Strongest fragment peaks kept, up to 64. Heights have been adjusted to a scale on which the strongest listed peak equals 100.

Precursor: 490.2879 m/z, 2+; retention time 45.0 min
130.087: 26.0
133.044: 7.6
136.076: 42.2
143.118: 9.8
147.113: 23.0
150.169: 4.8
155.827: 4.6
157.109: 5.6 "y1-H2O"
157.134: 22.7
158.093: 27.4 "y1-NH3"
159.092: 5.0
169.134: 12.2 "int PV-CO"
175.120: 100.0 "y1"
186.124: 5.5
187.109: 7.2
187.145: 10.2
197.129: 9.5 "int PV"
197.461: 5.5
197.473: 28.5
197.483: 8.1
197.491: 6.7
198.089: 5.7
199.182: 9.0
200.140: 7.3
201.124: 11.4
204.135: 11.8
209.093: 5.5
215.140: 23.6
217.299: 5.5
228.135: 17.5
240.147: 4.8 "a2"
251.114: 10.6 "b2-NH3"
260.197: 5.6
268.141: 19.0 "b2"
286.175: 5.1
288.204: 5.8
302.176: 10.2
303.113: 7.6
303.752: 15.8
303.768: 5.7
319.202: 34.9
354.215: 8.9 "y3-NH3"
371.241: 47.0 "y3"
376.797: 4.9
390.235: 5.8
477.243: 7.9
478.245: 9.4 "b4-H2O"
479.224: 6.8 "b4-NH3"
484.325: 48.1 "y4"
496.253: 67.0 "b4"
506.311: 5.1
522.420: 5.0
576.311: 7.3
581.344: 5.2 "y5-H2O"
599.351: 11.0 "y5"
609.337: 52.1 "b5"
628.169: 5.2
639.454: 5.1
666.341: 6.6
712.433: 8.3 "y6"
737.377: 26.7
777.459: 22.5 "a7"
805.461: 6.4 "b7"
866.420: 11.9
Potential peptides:
- (pyro)-QRLDLPVR	0.99
Mods: cyclisation to pyroglutamate on the N-terminus | Chemical formula: C43H74N14O12 | Explained intensity: 49% | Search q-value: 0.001 | Stretches of unproven order: Q1-R2, P6-V7

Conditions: The biological material was derived from Equus caballus. Sample conditions: material: dental pulp of cheek tooth; extract: guanidine hydrochloride extract. Proteolytic enzyme: trypsin. Acquisition instrument: Q Exactive HF.